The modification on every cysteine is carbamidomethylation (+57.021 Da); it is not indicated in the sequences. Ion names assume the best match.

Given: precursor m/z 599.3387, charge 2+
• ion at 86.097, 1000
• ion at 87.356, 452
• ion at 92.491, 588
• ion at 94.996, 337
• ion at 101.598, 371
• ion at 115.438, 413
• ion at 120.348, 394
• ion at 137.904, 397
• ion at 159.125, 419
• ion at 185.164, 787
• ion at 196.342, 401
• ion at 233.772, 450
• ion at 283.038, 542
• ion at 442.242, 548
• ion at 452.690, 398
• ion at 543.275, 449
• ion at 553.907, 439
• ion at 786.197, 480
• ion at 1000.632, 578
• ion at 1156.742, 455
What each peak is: 86.097 Imm-L/I, 543.275 b6+
Ranked matches: {"TGSSPLAVPGRR": 0.60}
Measured neutral mass: 1196.663 Da

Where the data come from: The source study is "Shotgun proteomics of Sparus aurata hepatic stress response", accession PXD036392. The sample analysed here came from Sparus aurata. The sample: material: liver; trial: overcrowding; time: 54 days. Proteins were subjected to digestion with trypsin. Analysis was carried out on Q Exactive.